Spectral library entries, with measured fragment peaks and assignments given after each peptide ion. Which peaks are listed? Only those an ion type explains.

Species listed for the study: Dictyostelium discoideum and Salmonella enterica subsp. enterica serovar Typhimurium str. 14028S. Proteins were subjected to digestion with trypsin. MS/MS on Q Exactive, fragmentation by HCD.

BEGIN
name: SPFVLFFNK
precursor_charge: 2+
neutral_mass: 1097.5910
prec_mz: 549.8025
# MZ | rel_int | Annotation
120.080 | 1000 | F immonium
129.102 | 317 | y(1)-H2O
130.086 | 90 | y(1)-NH3
147.112 | 152 | y(1)
157.096 | 537 | a(2)
185.091 | 372 | b(2)
213.158 | 74 | internal VL
217.132 | 193 | internal PF-CO
219.148 | 177 | internal FV-CO
244.129 | 93 | y(2)-NH3
245.128 | 195 | internal PF
247.142 | 90 | internal FV
261.155 | 342 | y(2)
267.148 | 35 | internal FF-CO
295.144 | 40 | internal FF
314.148 | 90 | b(3)-H2O
332.159 | 299 | b(3)
344.194 | 108 | internal PFV
360.224 | 110 | internal FVL
403.231 | 32 | a(4)
408.223 | 283 | y(3)
431.225 | 78 | b(4)
457.276 | 31 | internal PFVL
506.286 | 132 | y(8) 2+
555.289 | 290 | y(4)
668.372 | 349 | y(5)
767.439 | 274 | y(6)
914.510 | 229 | y(7)
END
Confidence in the match: 0.99

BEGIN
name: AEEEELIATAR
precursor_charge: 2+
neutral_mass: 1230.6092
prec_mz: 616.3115
# MZ | rel_int | Annotation
102.055 | 259 | E immonium
173.091 | 847 | a(2)
175.118 | 218 | y(1)
201.086 | 959 | b(2)
231.096 | 86 | internal EE-CO
241.081 | 298 | internal EE-H2O
243.132 | 68 | internal EL
246.155 | 118 | y(2)
259.091 | 318 | internal EE
312.118 | 77 | b(3)-H2O
330.128 | 234 | b(3)
330.174 | 49 | y(3)-NH3
347.202 | 284 | y(3)
370.123 | 220 | internal EEE-H2O
372.175 | 49 | internal EEL
388.133 | 137 | internal EEE
418.239 | 1000 | y(4)
441.158 | 63 | b(4)-H2O
459.168 | 86 | b(4)
531.323 | 886 | y(5)
588.215 | 80 | b(5)
644.406 | 662 | y(6)
701.297 | 50 | b(6)
755.434 | 51 | y(7)-H2O
773.447 | 607 | y(7)
884.477 | 61 | y(8)-H2O
902.490 | 531 | y(8)
1013.523 | 128 | y(9)-H2O
1014.509 | 49 | y(9)-NH3
1031.531 | 603 | y(9)
END
Confidence in the match: 0.99